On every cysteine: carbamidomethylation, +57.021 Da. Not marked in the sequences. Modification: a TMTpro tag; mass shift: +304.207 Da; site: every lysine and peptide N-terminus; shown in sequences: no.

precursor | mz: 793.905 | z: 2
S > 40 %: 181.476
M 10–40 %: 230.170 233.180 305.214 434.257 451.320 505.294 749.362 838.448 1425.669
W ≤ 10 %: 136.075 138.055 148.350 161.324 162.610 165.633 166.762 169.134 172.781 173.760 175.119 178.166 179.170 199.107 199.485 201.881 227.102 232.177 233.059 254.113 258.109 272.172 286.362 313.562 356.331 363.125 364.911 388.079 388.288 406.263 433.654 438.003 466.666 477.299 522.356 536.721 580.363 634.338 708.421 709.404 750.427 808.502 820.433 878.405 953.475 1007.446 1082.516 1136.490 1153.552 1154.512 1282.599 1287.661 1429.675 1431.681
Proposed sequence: EAEDEEEK
Reliability: 99%
Modifications: only the fixed ones
Elemental formula: C54[13C]14H109N11[15N]4O27
Intensity explained: 42%
Bonds covered: 7 of 7
Protein match: Translational activator of cytochrome c oxidase 1 (Taco1, Q8K0Z7)
Organism: Mus musculus
Precursor neutral mass: 1585.795 Da
Order not shown by the fragments: none
Ion assignments:
mz,ion
451.32,y1
580.36,y2
709.40,y3
838.45,y4
953.48,y5
1082.52,y6
1153.55,y7
434.26,b1
505.29,b2
634.34,b3
749.36,b4
878.41,b5
1007.45,b6
1136.49,b7
820.43,y4-18
406.26,a1
477.30,a2
305.21,whole tag

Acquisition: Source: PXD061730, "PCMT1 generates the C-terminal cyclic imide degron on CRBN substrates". Species in the dataset: Homo sapiens and Mus musculus. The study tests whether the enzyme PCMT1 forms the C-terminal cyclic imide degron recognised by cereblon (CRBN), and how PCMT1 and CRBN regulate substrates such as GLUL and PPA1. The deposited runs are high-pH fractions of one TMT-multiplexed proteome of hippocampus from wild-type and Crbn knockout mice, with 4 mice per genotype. Conditions of this sample: run type: fraction series; material: hippocampus; tmt channels: wild type and Crbn knockout mice (4 each); fraction: 4. Cleaved with trypsin. MS2 spectra: HCD, acquired on Orbitrap Eclipse.